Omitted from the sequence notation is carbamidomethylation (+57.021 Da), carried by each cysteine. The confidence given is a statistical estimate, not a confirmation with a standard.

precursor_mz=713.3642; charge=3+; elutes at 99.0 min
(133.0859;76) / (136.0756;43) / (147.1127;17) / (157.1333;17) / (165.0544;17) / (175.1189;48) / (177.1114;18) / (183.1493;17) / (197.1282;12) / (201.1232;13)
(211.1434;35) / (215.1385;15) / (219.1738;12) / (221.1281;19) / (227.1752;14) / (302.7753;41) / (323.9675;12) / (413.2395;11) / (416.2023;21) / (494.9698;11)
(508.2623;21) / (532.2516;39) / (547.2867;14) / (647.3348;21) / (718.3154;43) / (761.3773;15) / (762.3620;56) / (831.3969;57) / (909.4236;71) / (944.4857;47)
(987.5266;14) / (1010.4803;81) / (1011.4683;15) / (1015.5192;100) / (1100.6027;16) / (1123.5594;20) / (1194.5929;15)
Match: YRPN(deam)ADILALTFDELTER (0.95)
Modified residues: deamidation on N4; Monoisotopic mass: 2137.0691 Da; Bond coverage: 10 of 17; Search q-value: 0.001
Fragment annotation: {"175.1189": "y1+", "647.3348": "y5+", "762.3620": "y6+", "909.4236": "y7+", "1010.4803": "y8+", "1123.5594": "y9+", "1194.5929": "y10+", "532.2516": "b4+", "718.3154": "b6+", "831.3969": "b7+", "416.2023": "b7++", "944.4857": "b8+", "1015.5192": "b9+", "508.2623": "b9++", "987.5266": "a9+", "197.1282": "internal LT-H2O", "215.1385": "internal LT", "227.1752": "internal IL", "413.2395": "internal ADIL", "136.0756": "imm Y"}

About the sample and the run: Proteins were cut into peptides with trypsin. Instrument for these spectra: Q Exactive.